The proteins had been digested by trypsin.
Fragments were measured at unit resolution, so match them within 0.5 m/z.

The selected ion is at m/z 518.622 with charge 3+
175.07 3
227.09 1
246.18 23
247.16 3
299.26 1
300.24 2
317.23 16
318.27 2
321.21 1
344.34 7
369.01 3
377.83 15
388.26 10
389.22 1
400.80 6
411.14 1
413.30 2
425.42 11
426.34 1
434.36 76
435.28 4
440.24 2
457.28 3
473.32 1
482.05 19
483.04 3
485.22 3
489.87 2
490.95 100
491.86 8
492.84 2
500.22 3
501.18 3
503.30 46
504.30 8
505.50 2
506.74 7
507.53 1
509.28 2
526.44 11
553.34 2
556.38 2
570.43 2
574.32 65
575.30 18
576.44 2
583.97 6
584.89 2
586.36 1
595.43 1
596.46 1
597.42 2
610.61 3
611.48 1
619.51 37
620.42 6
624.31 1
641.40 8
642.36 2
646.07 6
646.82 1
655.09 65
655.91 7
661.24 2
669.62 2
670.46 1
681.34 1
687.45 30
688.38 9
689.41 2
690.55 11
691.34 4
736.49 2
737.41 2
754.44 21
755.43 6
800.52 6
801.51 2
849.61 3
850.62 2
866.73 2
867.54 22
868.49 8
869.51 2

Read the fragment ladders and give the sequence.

The neutral mass calculated from the precursor m/z 518.622 and charge 3+ is 1552.844 Da.

The y ladder begins at 19.018 (water plus a proton) and is read from the C-terminus:
y1 175.07: +156.05 = R
y2 246.18: +71.11 = A
y3 317.23: +71.05 = A
y4 388.26: +71.03 = A
y5 503.30: +115.04 = D
y6 574.32: +71.02 = A
y7 687.45: +113.13 = L/I
y8 800.52: +113.07 = L/I
Step from the last y ion to MH+: 753.33 = an unresolved gap

Starting from a proton (1.007), the b series reads from the N-terminus:
b 570.43: +569.42 = an unresolved gap
b 641.40: +70.97 = A
b 754.44: +113.04 = L/I
b 867.54: +113.10 = L/I

That gives <gap 569.42>ALLLADAAAR; these steps do not settle the rest. Any L could be I.

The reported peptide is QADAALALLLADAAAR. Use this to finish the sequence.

569.42 Da is QADAAL, whose residues add up to 569.281.
Total: 1552.857 Da calculated, 1552.844 Da from the precursor.

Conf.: confident
Peak assignments:
m/z 490.95: b10++
m/z 434.36: b9++
m/z 574.32: y6
m/z 655.09: b14++
m/z 503.30: y5
m/z 619.51: b13++
m/z 687.45: y7
m/z 246.18: y2
m/z 867.54: b9
m/z 754.44: b8
m/z 482.05: b10-H2O++
m/z 575.30: y6 13C
m/z 317.23: y3
m/z 377.83: b8++
m/z 690.55: b15++
m/z 425.42: b9-H2O++
m/z 526.44: b11++
m/z 388.26: y4
m/z 688.38: y7 13C
m/z 504.30: y5 13C
m/z 641.40: b7
m/z 868.49: b9 13C
m/z 344.34: y7++
m/z 755.43: b8 13C
m/z 583.97: b12++
m/z 400.80: y8++
m/z 800.52: y8
m/z 175.07: y1
m/z 570.43: b6
m/z 801.51: y8 13C
m/z 642.36: b7 13C
m/z 389.22: y4 13C